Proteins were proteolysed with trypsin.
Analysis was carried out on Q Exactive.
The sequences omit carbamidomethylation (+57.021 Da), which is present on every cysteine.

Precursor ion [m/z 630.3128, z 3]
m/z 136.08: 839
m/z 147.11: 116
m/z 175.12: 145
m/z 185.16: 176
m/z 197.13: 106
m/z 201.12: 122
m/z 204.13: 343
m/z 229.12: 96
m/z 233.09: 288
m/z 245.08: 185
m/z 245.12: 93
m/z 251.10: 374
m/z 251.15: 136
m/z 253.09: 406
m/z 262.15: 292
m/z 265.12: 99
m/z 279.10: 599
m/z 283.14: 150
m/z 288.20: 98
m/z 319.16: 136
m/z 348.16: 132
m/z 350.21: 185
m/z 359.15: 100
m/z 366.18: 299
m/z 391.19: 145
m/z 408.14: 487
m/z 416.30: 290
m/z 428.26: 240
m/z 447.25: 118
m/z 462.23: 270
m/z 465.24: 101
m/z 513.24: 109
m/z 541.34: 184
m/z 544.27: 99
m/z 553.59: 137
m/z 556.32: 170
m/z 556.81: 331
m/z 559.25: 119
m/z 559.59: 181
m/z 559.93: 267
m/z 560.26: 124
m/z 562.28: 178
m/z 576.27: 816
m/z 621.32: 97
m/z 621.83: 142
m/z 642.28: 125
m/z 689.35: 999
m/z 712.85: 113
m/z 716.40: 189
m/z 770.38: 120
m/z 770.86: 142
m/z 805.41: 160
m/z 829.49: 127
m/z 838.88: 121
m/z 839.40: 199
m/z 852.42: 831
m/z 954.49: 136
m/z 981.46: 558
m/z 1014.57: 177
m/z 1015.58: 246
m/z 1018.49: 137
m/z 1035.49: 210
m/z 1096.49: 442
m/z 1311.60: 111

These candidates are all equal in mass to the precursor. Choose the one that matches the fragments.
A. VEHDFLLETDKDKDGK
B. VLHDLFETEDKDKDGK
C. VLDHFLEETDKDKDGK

B fits best. b and y ion matches: 9 for A, 12 for B and 10 for C.

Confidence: 99%
Explained peaks: 147.11: y1 | 204.13: y2 | 319.16: y3 | 447.25: y4 | 562.28: y5 | 805.41: y7 | 1035.49: y9 | 1311.60: y11 | 712.85: y12 2+ | 838.88: y14 2+ | 559.59: y14 3+ | 350.21: b3 | 465.24: b4 | 544.27: y5-H2O | 185.16: a2 | 559.93: y14 3+ isotope
Further peaks fit a co-eluting peptide: YDEYLNAESR [z=2] - 175.12: y1 | 262.15: y2 | 279.10: b2 | 391.19: y3 | 408.14: b3 | 462.23: y4 | 576.27: y5 | 689.35: y6 | 852.42: y7 | 981.46: y8 | 1096.49: y9